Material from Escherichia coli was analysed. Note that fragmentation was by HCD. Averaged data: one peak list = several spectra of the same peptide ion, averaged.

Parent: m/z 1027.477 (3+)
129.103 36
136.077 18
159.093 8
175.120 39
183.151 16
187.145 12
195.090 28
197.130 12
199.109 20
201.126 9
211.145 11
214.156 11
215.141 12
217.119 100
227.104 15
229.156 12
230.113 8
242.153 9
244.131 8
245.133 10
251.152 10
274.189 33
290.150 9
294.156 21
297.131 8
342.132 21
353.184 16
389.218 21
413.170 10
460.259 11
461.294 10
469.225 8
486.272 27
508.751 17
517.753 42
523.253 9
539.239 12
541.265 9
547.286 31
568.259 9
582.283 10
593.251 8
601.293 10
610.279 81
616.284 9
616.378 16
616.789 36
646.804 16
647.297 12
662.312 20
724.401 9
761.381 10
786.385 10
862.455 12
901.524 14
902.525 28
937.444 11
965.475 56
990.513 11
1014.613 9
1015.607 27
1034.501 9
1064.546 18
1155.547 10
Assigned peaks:
  175.120 y1
  290.150 y2
  389.218 y3
  460.259 y4
  547.286 y5
  662.312 y6
  761.381 y7
  965.475 y9
  1064.546 y10
  601.293 y11++
  195.090 b2
  294.156 b3
  539.239 b5
  610.279 b6
  568.259 b11++
  593.251 b6-NH3
  297.131 b6-NH3++
  353.184 b7-H2O++
  616.284 b12-H2O++
  616.789 b12-NH3++
  582.283 a6
  342.132 internal PED
  413.170 internal PEDA
  159.093 W immonium
Call: GHVMNALPEDANAW[Oxidation]VEEHVGFVDSAVDR (good)
PTMs: oxidation on W14; Molecular formula: C133H198N38O45S; Matched intensity: 43%; Order not shown by the fragments: G1-H2, M4-N5, L7-A11, N12-E17, G20-F21